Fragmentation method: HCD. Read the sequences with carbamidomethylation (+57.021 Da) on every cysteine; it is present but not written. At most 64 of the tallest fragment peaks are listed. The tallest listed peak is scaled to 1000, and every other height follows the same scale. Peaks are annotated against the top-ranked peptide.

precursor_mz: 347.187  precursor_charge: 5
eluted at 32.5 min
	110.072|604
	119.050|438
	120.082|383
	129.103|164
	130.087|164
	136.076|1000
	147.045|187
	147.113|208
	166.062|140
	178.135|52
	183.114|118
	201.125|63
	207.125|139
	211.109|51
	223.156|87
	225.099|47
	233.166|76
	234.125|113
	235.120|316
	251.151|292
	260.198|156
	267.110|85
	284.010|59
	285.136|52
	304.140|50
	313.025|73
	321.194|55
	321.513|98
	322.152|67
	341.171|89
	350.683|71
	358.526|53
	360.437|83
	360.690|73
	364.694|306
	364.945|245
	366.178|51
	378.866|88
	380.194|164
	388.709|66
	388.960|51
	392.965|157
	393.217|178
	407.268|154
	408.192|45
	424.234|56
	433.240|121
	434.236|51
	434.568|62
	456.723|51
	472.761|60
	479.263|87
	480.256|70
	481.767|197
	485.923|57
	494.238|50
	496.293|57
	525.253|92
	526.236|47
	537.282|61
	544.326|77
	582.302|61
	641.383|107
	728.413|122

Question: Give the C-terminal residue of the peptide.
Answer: Lysine, i.e. K.

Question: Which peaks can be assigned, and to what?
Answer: y1 +K = 147.113, y2 +L = 260.198, y3 +F = 407.268, y4 +H = 544.326, y5 +P = 641.383, y5++ = 321.194, y6 +S = 728.413, y7++ +H = 433.240, y8++ +P = 481.767, y8+++ = 321.513, y12+++ = 485.923, y1-H2O = 129.103, y1-NH3 = 130.087, y7-H2O++ = 424.234, y8-H2O++ = 472.761, y9-NH3++ = 537.282, b4-H2O = 525.253, b8-NH3++ = 494.238, int PH-CO = 207.125, int LH-CO = 223.156, int HS = 225.099, int PH = 235.120, int LH = 251.151, int HE = 267.110, int HF = 285.136, int PHS-H2O = 304.140, int PHS = 322.152, int HEV = 366.178, int LHE = 380.194, int LHEV = 479.263, imm(H) = 110.072, imm(F) = 120.082, imm(Y) = 136.076

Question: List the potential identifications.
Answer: YLHEVQPHSPHFLK (prob. 0.99)